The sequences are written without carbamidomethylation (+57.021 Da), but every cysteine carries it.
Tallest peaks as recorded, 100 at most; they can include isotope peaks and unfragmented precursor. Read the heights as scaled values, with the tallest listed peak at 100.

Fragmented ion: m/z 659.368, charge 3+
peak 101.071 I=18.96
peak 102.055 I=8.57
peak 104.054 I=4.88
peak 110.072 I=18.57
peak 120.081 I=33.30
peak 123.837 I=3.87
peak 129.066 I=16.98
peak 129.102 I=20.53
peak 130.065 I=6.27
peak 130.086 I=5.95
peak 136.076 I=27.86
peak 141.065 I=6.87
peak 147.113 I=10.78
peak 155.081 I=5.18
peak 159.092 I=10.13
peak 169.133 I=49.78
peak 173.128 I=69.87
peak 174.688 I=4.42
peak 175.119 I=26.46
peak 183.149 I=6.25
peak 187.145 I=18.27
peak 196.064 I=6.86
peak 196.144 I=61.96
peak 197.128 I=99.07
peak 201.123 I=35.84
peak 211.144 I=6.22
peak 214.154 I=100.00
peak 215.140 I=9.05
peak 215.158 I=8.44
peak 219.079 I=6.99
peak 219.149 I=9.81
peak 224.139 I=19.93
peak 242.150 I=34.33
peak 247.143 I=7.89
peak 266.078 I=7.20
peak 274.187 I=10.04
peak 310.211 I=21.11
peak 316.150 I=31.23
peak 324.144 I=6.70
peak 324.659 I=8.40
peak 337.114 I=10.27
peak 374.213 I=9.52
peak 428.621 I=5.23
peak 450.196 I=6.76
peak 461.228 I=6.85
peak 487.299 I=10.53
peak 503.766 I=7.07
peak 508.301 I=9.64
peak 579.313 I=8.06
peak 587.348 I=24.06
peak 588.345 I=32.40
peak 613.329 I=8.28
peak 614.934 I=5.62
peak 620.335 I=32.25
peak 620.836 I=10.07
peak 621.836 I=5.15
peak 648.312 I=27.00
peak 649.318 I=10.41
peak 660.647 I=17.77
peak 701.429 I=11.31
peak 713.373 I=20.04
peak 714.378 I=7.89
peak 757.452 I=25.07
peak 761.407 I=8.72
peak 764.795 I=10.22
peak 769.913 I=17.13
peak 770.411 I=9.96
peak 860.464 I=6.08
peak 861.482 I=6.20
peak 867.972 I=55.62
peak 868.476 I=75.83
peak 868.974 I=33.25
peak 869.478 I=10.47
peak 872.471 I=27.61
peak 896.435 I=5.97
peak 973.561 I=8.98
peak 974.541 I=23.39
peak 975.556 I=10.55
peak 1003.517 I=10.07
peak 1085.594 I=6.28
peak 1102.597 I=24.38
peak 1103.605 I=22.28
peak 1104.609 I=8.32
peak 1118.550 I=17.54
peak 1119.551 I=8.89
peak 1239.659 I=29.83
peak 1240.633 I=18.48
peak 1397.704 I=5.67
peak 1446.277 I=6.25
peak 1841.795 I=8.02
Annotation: y1 = 175.119; y3 = 374.213; y4 = 487.299; y5 = 588.345; y6 = 701.429; y8 = 974.541; y9 = 1102.597; y10 = 1239.659; y10^2 = 620.335; y11^2 = 713.373; y12^2 = 769.913; y14^2 = 867.972; b2 = 242.150; y12-NH3^2 = 761.407; b2-H2O = 224.139; a1 = 101.071; a2 = 214.154; int LPV = 310.211; H immonium = 110.072; W immonium = 159.092; a2 13C = 215.158; y10^2 13C = 620.836; y12^2 13C = 770.411; y14^2 13C = 868.476; y14^2 13C2 = 868.974; y14^2 13C3 = 869.478; y9 13C = 1103.605; y9 13C2 = 1104.609
Best match: QLPVLWHQCLLTLAQR - 99%
PTMs: only the fixed ones; Elemental formula: C90H146N26O22S; Monoisotopic mass: 1975.0826 Da; Matched intensity: 43%; Bonds covered: 11 of 15; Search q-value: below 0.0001; Observed mass: 1975.082 Da

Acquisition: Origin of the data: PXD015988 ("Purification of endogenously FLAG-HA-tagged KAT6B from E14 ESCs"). Material from Mus musculus was analysed. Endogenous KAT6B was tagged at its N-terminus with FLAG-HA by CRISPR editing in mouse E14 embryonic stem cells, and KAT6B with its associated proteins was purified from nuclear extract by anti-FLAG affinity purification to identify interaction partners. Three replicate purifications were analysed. Conditions of this sample: strain: E14 embryonic stem cells; material: nuclear extract; genotype: endogenous N-terminal FLAG-HA-tagged Kat6b; treatment: FLAG affinity purification, bait KAT6B; extract: anti-FLAG pull-down eluate, in-gel trypsin digest. Proteins were cut into peptides with trypsin. Setup: Orbitrap Fusion Lumos, HCD.